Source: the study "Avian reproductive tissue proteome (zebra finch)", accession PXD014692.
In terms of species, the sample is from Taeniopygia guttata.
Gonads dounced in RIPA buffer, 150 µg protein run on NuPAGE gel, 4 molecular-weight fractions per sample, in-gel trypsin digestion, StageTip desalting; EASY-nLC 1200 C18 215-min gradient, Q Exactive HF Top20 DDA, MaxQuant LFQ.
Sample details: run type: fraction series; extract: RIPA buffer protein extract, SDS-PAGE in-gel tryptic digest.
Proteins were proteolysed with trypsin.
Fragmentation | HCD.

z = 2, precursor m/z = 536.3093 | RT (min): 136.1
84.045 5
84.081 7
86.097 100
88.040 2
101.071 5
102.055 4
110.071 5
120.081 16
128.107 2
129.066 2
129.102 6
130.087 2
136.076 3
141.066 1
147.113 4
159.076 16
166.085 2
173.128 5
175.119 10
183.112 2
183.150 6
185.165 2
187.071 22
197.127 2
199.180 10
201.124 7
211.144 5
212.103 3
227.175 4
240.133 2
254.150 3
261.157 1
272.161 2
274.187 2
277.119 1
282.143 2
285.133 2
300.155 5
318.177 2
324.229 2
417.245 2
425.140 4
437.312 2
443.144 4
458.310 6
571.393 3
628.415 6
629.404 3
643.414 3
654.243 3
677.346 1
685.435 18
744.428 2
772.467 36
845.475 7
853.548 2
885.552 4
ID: DALSGGLGLLR
Probability: 0.99
Modified residues: none; Elemental formula: C46H82N14O15; Calculated mass: 1070.6084 Da; Precursor error: -4.1 ppm; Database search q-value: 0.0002; Protein: Metadherin (MTDH, A0A674HF92); Species: Taeniopygia guttata
Interpreted peaks: y1 (175.12); y4 (458.31); y5 (571.39); y6 (628.42); y7 (685.44); y8 (772.47); y9 (885.55); b2 (187.07); b3 (300.16); b3-H2O (282.14); a1 (88.04); a2 (159.08); a3 (272.16); internal-LS-CO (173.13); internal-LS-H2O (183.11); internal-LL-CO (199.18); internal-LS (201.12); internal-LL (227.18); Imm-L/I (86.10)